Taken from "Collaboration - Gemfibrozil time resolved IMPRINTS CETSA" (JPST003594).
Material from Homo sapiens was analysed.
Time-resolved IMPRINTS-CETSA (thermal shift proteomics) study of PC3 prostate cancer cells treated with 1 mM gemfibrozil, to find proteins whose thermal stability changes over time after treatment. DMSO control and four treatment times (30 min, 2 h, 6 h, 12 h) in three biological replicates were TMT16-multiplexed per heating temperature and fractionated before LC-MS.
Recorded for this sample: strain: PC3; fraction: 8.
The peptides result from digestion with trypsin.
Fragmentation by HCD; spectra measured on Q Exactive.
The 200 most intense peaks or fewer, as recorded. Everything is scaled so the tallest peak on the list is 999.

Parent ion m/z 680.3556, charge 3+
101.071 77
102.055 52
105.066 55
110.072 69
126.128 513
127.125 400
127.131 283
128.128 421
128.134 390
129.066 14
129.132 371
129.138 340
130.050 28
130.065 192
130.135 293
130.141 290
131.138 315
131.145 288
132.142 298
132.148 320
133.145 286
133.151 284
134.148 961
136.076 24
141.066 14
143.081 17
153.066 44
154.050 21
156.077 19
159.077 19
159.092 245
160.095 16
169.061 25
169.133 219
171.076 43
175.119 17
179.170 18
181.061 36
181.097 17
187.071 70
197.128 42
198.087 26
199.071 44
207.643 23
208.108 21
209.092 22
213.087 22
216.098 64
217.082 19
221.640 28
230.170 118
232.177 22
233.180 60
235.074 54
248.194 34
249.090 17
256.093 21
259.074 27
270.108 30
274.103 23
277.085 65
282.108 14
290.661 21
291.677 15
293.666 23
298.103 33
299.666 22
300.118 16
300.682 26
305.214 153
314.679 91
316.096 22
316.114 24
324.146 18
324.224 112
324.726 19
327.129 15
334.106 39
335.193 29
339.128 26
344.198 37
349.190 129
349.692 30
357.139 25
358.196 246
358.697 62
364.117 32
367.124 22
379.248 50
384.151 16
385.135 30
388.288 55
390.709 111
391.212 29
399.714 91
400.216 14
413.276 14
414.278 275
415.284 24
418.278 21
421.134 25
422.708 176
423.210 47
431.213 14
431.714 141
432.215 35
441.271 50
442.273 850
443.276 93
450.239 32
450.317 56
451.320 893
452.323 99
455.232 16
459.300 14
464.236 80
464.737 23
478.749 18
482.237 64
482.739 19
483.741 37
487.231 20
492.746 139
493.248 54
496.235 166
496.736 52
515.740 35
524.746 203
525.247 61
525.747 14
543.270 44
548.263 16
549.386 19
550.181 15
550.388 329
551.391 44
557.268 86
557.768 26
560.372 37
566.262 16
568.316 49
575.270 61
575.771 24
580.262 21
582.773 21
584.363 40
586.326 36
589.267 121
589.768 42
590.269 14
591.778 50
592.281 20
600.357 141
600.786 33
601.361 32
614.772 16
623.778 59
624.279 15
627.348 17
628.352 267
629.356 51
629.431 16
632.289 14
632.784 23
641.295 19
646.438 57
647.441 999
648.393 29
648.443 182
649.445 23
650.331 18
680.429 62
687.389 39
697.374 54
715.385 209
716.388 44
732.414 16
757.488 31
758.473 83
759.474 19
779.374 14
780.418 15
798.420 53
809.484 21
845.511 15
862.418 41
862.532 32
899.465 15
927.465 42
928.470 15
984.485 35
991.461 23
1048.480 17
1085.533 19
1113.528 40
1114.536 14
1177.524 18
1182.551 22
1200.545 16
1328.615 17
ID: (+304.21)-HWSM(+15.99)EGESQPVK(+304.21) - very strong
PTMs: a TMTpro tag on the N-terminus, oxidation on M4 and a TMTpro tag on K12; Chemical formula: C77[13C]14H141N19[15N]4O27S; Theoretical neutral mass: 2038.0439 Da; Error: +0.5 ppm; Share of listed intensity explained: 82%; Bonds covered: 11 of 11; Measured neutral mass: 2038.045 Da; Peptide ends: one end was not made by the enzyme; Residues the ladder does not order: none
Fragment assignments: 101.071 [Imm-Q]; 102.055 [Imm-E]; 110.072 [Imm-H]; 126.128 [tag reporter]; 127.125 [tag reporter]; 127.131 [tag reporter]; 128.128 [tag reporter]; 128.134 [tag reporter]; 129.132 [tag reporter]; 129.138 [tag reporter]; 130.135 [tag reporter]; 130.141 [tag reporter]; 131.138 [tag reporter]; 131.145 [tag reporter]; 132.142 [tag reporter]; 132.148 [tag reporter]; 133.145 [tag reporter]; 133.151 [tag reporter]; 134.148 [tag reporter]; 159.077 [EG-CO internal]; 159.092 [Imm-W]; 160.095 [Imm-W M+1]; 169.061 [EG-H2O internal]; 169.133 [PV-CO internal]; 187.071 [EG internal]; 197.128 [PV internal]; 198.087 [SQ-H2O internal]; 199.071 [ES-H2O internal]; 216.098 [SQ internal]; 217.082 [ES internal]; 221.640 [b_1++]; 235.074 [SM(+15.99) internal]; 249.090 [M(+15.99)E-CO internal]; 256.093 [GES-H2O internal]; 259.074 [M(+15.99)E-H2O internal]; 274.103 [GES internal]; 277.085 [M(+15.99)E internal]; 298.103 [EGE-H2O internal]; 305.214 [cleaved tag]; 314.679 [b_2++]; 316.096 [M(+15.99)EG-H2O internal]; 316.114 [EGE internal]; 324.224 [y_3++]; 324.726 [y_3++ M+1]; 334.106 [M(+15.99)EG internal]; 349.190 [b_3-H2O++]; 349.692 [b_3-H2O++ M+1]; 358.196 [b_3++]; 358.697 [b_3++ M+1]; 364.117 [SM(+15.99)E internal]; 414.278 [a_1]; 415.284 [a_1 M+1]; 422.708 [b_4-H2O++]; 423.210 [b_4-H2O++ M+1]; 431.714 [b_4++]; 432.215 [b_4++ M+1]; 442.273 [b_1]; 443.276 [b_1 M+1]; 451.320 [y_1]; 452.323 [y_1 M+1]; 487.231 [b_5-H2O++]; 496.235 [b_5++]; 496.736 [b_5++ M+1]; 515.740 [b_6-H2O++]; 524.746 [b_6++]; 525.247 [b_6++ M+1]; 525.747 [b_6++ M+2]; 550.388 [y_2]; 551.391 [y_2 M+1]; 580.262 [b_7-H2O++]; 589.267 [b_7++]; 589.768 [b_7++ M+1]; 590.269 [b_7++ M+2]; 600.357 [a_2]; 601.361 [a_2 M+1]; 623.778 [b_8-H2O++]; 624.279 [b_8-H2O++ M+1]; 628.352 [b_2]; 629.356 [b_2 M+1]; 629.431 [y_3-H2O]; 632.784 [b_8++]; 647.441 [y_3]; 648.443 [y_3 M+1]; 649.445 [y_3 M+2]; 687.389 [a_3]; 697.374 [b_3-H2O]; 715.385 [b_3]; 716.388 [b_3 M+1]; 757.488 [y_4-H2O]; 758.473 [y_4-NH3]; 759.474 [y_4-NH3 M+1]; 798.420 [b_4-CH4SO]; 845.511 [y_5-NH3]; 862.418 [b_4]; 862.532 [y_5]; 927.465 [b_5-CH4SO]; 928.470 [b_5-CH4SO M+1]; 984.485 [b_6-CH4SO]; 991.461 [b_5]; 1048.480 [b_6]; 1113.528 [b_7-CH4SO]; 1114.536 [b_7-CH4SO M+1]; 1177.524 [b_7]; 1328.615 [b_9-CH4SO]